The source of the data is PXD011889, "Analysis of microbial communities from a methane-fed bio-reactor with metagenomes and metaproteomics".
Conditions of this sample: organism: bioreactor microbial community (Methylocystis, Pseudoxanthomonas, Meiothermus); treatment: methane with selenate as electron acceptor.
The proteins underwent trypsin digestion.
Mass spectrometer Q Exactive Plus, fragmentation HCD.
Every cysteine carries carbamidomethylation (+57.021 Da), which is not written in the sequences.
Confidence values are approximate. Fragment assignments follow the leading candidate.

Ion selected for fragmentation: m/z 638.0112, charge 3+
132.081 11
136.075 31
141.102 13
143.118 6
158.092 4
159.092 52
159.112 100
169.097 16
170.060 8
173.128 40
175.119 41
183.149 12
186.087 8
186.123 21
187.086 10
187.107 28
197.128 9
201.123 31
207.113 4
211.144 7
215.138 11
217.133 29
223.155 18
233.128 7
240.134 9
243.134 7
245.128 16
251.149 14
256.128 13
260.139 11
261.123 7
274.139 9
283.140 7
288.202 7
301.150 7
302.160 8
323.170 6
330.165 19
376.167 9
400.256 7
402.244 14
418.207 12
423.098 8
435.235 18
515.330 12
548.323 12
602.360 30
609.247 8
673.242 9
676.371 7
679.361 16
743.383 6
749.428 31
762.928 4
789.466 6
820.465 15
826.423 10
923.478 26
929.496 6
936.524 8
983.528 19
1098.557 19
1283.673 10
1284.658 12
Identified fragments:
- 175.12: y1 +R
- 288.20: y2 +L
- 402.24: y3 +N
- 515.33: y4 +I
- 602.36: y5 +S
- 749.43: y6 +F
- 820.47: y7 +A
- 983.53: y8 +Y
- 1098.56: y9 +D
- 1283.67: y11 +GK
- 187.11: b2 +SV
- 274.14: b3 +S
- 929.50: b9
- 158.09: y1-17
- 169.10: b2-18
- 256.13: b3-18
- 159.11: a2
- 173.13: internal SL-28
- 186.12: internal GK
- 201.12: internal SL
- 215.14: internal LE-28
- 243.13: internal LE
- 301.15: internal GKD
- 330.17: internal SLE
- 136.08: Y immonium
Rank 1: SVSLEIGKDYAFSINLR
Confidence in the match: near certain, 99%
Share of listed intensity explained: 55%; Bonds covered: 12 of 16; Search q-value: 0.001; Order not fixed by the main ion series: S1-V2, L4-I6, G7-K8